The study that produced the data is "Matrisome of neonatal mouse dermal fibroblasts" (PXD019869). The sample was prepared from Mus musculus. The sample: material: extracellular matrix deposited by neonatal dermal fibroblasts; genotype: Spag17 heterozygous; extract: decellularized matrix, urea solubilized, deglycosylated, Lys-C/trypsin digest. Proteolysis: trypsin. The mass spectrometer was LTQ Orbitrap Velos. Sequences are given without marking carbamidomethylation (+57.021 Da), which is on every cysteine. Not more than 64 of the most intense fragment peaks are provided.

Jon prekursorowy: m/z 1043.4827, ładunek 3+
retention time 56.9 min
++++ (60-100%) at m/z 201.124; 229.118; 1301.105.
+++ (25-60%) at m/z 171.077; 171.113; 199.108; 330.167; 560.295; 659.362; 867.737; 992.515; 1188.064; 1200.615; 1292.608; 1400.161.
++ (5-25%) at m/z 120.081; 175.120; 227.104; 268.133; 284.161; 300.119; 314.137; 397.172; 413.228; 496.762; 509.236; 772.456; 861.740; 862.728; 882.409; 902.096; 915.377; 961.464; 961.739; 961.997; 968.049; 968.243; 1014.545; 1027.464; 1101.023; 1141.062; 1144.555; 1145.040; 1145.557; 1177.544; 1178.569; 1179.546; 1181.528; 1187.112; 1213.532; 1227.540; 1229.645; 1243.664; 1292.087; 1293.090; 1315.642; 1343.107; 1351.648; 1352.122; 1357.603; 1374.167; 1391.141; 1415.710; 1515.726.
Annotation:
- y1, 175.120
- y3, 413.228
- y4, 560.295
- y5, 659.362
- y6, 772.456
- y8, 1014.545
- y10, 1200.615
- y11, 1315.642
- y19^2+, 1101.023
- y20^2+, 1144.555
- y21^2+, 1188.064
- y23^2+, 1301.105
- y24^2+, 1351.648
- y25^2+, 1400.161
- b2, 229.118
- b3, 330.167
- y21-NH3^2+, 1179.546
- y23-H2O^2+, 1292.087
- y23-NH3^2+, 1292.608
- y24-NH3^2+, 1343.107
- y25-H2O^2+, 1391.141
- a2, 201.124
- int. TP-CO, 171.113
- int. TP, 199.108
- int. PE, 227.104
- int. PES, 314.137
- Imm-F, 120.081
First choice: DLTPTPESSGSFQEHTVDGENQIVFTHR
Probability correct: 90%
Mods: none
Calculated mass: 3127.4483 Da
Bonds covered: 15 of 27
Source protein: Tenascin (Tnc, Q80YX1)
Taxon: Mus musculus
Order taken from the database: D1-L2, P6-E7, G10-V17, G19-E20, N21-Q22, T26-H27